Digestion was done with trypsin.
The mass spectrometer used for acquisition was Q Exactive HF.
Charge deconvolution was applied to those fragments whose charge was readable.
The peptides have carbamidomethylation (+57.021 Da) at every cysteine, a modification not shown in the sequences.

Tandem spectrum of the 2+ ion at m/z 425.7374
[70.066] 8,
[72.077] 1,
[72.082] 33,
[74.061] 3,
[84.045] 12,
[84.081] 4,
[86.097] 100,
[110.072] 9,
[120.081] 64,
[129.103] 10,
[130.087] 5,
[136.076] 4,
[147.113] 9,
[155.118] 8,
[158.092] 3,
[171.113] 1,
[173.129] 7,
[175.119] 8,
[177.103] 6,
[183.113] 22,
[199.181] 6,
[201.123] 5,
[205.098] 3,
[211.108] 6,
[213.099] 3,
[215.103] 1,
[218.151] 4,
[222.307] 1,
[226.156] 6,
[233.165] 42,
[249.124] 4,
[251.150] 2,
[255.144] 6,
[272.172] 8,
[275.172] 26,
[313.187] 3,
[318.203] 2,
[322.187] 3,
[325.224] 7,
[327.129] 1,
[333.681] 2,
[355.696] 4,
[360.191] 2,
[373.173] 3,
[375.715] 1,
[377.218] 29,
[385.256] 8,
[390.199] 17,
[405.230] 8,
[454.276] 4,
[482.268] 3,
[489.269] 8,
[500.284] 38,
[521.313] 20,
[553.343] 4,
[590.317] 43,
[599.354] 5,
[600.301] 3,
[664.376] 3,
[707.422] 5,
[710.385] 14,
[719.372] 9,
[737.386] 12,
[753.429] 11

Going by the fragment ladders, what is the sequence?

The precursor ion (m/z 425.7374, charge 2+) has a neutral mass of 849.460 Da.

From a start of water plus a proton (19.018), the y ions read from the C-terminal end:
y1 147.113: +128.095 = K
y2 218.151: +71.038 = A
y3 275.172: +57.021 = G
y4 390.199: +115.027 = D
y5 489.269: +99.070 = V
y6 590.317: +101.048 = T
y7 737.386: +147.069 = F
The last y ion falls 113.08 short of MH+, which corresponds to L/I

With a calculated mass of 849.460 Da, LFTVDGAK is the matched peptide. The masses do not tell L from I, so that choice is not read from the ladders.

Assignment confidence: 99%
Peak annotations: 147.113 -> y1, 218.151 -> y2, 275.172 -> y3, 390.199 -> y4, 489.269 -> y5, 590.317 -> y6, 737.386 -> y7, 129.103 -> y1-H2O, 130.087 -> y1-NH3, 201.123 -> y2-NH3, 373.173 -> y4-NH3, 719.372 -> y7-H2O, 360.191 -> y7-H2O++, 233.165 -> a2, 215.103 -> VD internal, 249.124 -> FT internal, 72.082 -> imm V, 74.061 -> imm T, 84.081 -> imm K-NH3, 86.097 -> imm L/I, 120.081 -> imm F